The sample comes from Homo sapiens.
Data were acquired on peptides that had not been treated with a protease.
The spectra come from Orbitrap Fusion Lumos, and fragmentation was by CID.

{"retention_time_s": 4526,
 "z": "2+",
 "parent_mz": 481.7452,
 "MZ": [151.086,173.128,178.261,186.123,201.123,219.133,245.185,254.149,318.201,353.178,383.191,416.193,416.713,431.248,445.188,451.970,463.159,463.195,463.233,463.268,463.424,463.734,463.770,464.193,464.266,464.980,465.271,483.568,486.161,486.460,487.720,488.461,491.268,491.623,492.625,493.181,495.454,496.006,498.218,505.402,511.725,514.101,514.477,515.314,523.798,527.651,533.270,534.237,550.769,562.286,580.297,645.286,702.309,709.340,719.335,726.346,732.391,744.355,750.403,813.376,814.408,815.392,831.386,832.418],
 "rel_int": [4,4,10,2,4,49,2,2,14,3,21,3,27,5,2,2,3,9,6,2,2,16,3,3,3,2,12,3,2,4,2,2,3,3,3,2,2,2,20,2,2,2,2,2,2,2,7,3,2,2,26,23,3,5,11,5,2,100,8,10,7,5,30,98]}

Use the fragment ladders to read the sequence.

Taking the precursor at m/z 481.7452 with its charge of 2+, we get a neutral mass of 961.476 Da.

y ladder (C-terminus first), start = water + proton (19.018):
y2 219.133: +200.115 = a gap (could be L/I + S, or T + V, in either order)
y3 318.201: +99.068 = V
y4 465.271: +147.070 = F
y5 580.297: +115.026 = D
y6 709.340: +129.043 = E
Delta (MH+ - last y): 253.14 = a gap (could be P + R, in either order)

b series from the N-terminal end, starting value H+ (1.007):
b? 254.149: +253.142 = a gap (could be P + R, in either order)
b? 383.191: +129.042 = E
b? 498.218: +115.027 = D
b? 645.286: +147.068 = F
b? 744.355: +99.069 = V
b? 831.386: +87.031 = S
From the final b ion to the whole peptide (MH+ minus water): 113.09 = L/I

Reading, N- to C-terminus: (253.142 Da)EDFVSL (unresolved stretches are given as masses). Leu and Ile weigh the same, so both are written L.

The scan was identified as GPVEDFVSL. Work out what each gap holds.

253.142 = GPV (calculated 253.143)
Whole peptide: calculated 961.476 Da, measured 961.476.

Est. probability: 99%
Matched peaks:
y2: 219.133
y3: 318.201
y4: 465.271
y5: 580.297
y6: 709.340
b3: 254.149
b4: 383.191
b5: 498.218
b6: 645.286
b7: 744.355
b8: 831.386
y2-H2O: 201.123
y5-H2O: 562.286
b7-H2O: 726.346
b8-H2O: 813.376